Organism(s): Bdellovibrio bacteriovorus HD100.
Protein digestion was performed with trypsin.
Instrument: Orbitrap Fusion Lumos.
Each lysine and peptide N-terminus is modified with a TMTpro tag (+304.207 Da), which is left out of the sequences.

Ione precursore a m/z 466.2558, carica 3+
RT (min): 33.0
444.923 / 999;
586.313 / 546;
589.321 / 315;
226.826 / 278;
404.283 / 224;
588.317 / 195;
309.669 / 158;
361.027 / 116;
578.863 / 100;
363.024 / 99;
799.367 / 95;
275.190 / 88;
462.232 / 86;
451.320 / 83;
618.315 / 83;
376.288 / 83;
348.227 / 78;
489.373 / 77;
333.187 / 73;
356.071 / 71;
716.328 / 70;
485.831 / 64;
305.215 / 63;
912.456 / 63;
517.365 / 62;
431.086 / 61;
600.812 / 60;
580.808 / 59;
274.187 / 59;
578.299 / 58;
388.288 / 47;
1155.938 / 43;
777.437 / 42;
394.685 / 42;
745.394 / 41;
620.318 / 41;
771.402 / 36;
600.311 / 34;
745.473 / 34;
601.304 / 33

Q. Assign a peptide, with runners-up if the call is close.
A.
#1 VIM(+15.99)DRETGR, probability 0.99

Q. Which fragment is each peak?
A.
| m/z | ion |
|---|---|
| 333.187 | y3 +TGR |
| 462.232 | y4 +E |
| 309.669 | y5^2 +R |
| 404.283 | b1 +V |
| 517.365 | b2 +I |
| 601.304 | y5-NH3 |
| 716.328 | y6-NH3 |
| 376.288 | a1 |
| 489.373 | a2 |
| 444.923 | precursor-CH4SO^3 |
| 305.215 | whole tag |

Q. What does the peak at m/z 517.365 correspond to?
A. The signal at m/z 517.365 corresponds to b2, namely the first 2 residues (VI), charge 1+.

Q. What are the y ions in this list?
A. y3, y4 and y5.

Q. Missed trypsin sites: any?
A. The missed-cleavage count is 1, with no cut after R5.